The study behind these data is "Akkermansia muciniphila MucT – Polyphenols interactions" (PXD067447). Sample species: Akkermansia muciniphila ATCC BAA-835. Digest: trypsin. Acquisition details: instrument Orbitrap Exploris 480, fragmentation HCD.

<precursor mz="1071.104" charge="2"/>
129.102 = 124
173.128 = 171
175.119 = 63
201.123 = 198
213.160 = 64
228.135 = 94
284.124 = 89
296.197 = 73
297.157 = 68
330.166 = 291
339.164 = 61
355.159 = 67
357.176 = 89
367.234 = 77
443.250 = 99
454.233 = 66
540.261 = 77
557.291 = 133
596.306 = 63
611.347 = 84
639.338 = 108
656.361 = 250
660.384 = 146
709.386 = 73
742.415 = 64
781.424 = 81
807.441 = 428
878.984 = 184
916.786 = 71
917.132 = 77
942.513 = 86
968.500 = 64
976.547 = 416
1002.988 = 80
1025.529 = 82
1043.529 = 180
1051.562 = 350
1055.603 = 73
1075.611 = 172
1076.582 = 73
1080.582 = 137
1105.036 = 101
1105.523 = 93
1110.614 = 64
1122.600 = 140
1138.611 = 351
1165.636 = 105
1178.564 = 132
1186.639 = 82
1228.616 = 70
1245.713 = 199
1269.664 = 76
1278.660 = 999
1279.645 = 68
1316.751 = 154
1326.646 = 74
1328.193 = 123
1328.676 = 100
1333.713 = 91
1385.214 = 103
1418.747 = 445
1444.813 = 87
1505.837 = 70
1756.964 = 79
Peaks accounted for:
  596.31 y5
  709.39 y6 +L
  976.55 y9 +PAV
  1075.61 y10 +V
  1245.71 y12 +GI
  1316.75 y13 +A
  1444.81 y15 +GA
  1756.96 y18 +PTN
  878.98 y18 2+
  213.16 b2 +IV
  1165.64 b13
  129.10 y1-H2O
  296.20 b3-H2O
  367.23 b4-H2O
  807.44 b9-H2O
Top hit: IVTAPTNGAAGIVPAVLNYATK
Reliability: 90%
PTMs: none; Backbone bonds with an ion: 9 of 21; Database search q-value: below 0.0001; Source protein: L-serine dehydratase (Amuc_1268, B2URK8); Measured neutral mass: 2140.193 Da; Stretches of unproven order: I1-V2, T3-A4, P5-N7, G8-A9, G11-I12, P14-V16, N18-K22
Further peaks fit a co-eluting peptide: SLELNVPEGIGLSGEKGIPAQAPFPGPYFVK (3+, m/z 1071.24): b2 201.12, b3 330.17, b4 443.25, b5 557.29, b6 656.36, y9 1051.56, y10 1122.60, y13 1418.75